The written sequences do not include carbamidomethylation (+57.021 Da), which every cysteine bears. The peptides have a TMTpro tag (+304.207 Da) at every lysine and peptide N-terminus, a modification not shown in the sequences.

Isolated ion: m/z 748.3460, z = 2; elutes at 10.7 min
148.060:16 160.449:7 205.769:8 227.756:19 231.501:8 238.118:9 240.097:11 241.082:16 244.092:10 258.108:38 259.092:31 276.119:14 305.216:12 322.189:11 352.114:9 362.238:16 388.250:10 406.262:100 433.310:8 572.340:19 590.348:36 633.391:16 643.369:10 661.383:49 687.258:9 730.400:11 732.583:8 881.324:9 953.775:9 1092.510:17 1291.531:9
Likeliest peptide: TPSASNDDQQE (0.99)
Explained intensity: 68%
Bonds covered: 6 of 10
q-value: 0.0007
From protein: Small glutamine-rich tetratricopeptide repeat-containing protein alpha (SGTA, O43765)
Precursor neutral mass: 1494.677 Da
Residues the ladder does not order: P2-S3, S5-D8
Fragment ions:
406.262,b1
661.383,b4
258.108,y2-H2O
590.348,b3
259.092,y2-NH3
572.340,b3-H2O
1092.510,b8
633.391,a4
148.060,y1
276.119,y2
305.216,cleaved tag
730.400,b5-H2O
244.092,DQ internal
643.369,b4-H2O

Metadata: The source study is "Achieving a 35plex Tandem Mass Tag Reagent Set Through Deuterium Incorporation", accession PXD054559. In terms of species, the sample is from Homo sapiens. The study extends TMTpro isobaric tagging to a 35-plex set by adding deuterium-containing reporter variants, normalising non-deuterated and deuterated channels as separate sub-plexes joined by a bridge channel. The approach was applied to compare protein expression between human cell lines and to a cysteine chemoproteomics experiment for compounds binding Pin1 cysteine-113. Conditions of this sample: material: cells. Proteins were digested with trypsin. Fragmented using HCD.